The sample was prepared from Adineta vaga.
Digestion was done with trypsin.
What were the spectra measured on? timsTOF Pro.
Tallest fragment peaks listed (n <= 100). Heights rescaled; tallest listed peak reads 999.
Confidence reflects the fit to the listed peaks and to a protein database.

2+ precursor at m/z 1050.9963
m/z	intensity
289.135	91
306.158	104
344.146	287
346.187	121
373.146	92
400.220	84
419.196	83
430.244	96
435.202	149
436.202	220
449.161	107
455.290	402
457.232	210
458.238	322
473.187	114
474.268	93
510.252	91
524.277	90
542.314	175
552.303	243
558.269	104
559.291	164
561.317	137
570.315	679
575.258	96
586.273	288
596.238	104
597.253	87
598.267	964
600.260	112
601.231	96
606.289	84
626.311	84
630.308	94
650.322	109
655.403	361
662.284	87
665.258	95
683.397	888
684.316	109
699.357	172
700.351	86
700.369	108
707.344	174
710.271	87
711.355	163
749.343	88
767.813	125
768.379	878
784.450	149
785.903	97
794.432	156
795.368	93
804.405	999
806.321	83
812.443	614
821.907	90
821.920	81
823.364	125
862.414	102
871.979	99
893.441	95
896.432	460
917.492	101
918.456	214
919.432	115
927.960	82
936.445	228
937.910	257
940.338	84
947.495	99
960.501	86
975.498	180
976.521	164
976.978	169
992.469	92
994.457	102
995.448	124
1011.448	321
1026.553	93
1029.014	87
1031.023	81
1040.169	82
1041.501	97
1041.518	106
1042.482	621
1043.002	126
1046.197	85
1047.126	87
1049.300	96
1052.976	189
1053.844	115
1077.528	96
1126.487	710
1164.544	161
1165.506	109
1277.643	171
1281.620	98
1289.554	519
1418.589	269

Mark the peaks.
306.158 y_2 | 435.202 y_3 | 598.267 y_4 | 711.355 y_5 | 768.379 y_6 | 896.432 y_7 | 1011.448 y_8 | 1126.487 y_9 | 1289.554 y_10 | 1418.589 y_11 | 937.910 y_15++ | 994.457 y_16++ | 455.290 b_4 | 570.315 b_5 | 683.397 b_6 | 812.443 b_7 | 975.498 b_8 | 289.135 y_2-NH3 | 552.303 b_5-H2O | 794.432 b_7-H2O | 655.403 a_6 | 784.450 a_7 | 1042.482 precursor-NH3++ | 344.146 int(LDD) | 457.232 int(LLDD) | 473.187 int(DDIE)

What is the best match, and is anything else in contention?
- LLLDDIEYDDQGLYEMR - 0.99

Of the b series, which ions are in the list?
b4, b5, b6, b7 and b8.

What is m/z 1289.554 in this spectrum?
mz=1289.554; ion=y_10; description=the last 10 residues (YDDQGLYEMR), charge 1+